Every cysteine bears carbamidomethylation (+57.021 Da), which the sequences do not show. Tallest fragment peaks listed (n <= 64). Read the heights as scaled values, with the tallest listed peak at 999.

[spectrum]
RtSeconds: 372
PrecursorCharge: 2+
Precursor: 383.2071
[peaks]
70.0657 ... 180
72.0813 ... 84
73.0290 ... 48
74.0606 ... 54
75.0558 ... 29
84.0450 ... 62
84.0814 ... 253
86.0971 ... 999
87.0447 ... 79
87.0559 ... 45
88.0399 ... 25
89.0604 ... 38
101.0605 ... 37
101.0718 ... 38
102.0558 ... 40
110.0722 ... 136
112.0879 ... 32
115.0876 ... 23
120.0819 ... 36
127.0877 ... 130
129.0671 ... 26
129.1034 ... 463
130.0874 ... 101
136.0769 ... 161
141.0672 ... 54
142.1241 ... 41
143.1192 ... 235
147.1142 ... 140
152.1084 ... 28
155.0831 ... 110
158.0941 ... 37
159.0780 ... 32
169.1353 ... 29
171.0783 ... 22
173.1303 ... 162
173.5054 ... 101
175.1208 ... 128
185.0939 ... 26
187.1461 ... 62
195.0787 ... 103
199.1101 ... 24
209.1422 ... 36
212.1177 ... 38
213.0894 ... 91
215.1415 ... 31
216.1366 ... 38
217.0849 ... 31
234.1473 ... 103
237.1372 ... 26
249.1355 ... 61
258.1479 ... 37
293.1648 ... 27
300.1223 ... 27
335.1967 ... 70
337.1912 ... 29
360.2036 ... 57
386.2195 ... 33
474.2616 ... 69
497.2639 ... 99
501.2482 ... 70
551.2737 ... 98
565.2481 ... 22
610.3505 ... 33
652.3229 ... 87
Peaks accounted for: {"y1": 147.1142, "y2": 234.1473, "y3": 335.1967, "y5": 551.2737, "y6": 652.3229, "b2": 215.1415, "y1-H2O": 129.1034, "y1-NH3": 130.0874, "y2-H2O": 216.1366, "a2": 187.1461, "Imm-T": 74.0606, "Imm-E-H2O": 84.0450, "Imm-K-NH3": 84.0814, "Imm-L/I": 86.0971, "Imm-E": 102.0558}
Sequence: LTSETSK (confident)
Modifications: none | Formula: C31H56N8O14 | Theoretical neutral mass: 764.3916 Da | Precursor error: +10.5 ppm | Share of listed intensity explained: 46% | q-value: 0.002 | Order taken from the database: S3-E4

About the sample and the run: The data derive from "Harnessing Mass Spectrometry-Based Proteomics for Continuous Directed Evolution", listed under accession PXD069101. organism=Saccharomyces cerevisiae. Digested with trypsin. The method of fragmentation was HCD.